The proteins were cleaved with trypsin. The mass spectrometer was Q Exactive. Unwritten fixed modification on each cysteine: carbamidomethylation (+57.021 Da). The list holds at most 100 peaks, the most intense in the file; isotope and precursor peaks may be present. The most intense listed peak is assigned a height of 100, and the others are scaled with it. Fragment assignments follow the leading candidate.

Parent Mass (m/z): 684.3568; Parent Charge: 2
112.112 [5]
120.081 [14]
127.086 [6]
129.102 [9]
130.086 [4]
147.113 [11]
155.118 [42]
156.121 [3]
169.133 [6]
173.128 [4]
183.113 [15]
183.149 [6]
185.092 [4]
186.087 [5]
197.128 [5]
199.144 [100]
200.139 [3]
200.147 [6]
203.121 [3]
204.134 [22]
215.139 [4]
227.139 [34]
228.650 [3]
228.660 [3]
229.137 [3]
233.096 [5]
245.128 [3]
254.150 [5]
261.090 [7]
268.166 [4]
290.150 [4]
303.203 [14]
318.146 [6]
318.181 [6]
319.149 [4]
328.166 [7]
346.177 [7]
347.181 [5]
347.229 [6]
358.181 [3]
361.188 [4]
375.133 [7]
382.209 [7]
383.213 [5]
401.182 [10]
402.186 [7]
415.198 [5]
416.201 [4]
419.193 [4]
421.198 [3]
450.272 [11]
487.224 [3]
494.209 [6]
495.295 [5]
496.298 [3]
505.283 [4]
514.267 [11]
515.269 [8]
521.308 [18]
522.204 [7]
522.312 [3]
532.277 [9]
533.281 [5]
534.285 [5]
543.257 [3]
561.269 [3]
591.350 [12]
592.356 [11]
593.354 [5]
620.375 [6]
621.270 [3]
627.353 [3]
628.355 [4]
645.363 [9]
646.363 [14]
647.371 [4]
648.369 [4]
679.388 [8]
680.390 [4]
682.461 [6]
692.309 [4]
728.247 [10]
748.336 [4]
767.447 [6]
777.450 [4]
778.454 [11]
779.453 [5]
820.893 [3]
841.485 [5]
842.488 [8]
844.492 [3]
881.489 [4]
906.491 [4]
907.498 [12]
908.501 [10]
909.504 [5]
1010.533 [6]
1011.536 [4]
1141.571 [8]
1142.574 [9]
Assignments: 120.081 = imm. F, 129.102 = y1-H2O, 130.086 = y1-NH3, 147.113 = y1, 199.144 = a2, 200.147 = a2 isotope, 204.134 = y2, 227.139 = b2, 303.203 = y3, 318.181 = FVA internal, 358.181 = b3, 361.188 = NFV internal, 375.133 = MEN internal, 450.272 = y4, 487.224 = b4, 521.308 = y5, 522.204 = MENF internal, 522.312 = y5 isotope, 620.375 = y6, 748.336 = b6, 767.447 = y7, 881.489 = y8, 1010.533 = y9, 1011.536 = y9 isotope, 1141.571 = y10, 1142.574 = y10 isotope
What it could be:
#1 [Delta:H(2)C(2)]-TVMENFVAFVGK 85%
Modifications: an acetaldehyde adduct on the N-terminus | Explained intensity: 41% | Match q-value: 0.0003 | Observed mass: 1366.699 Da | Order not fixed by the main ion series: T1-V2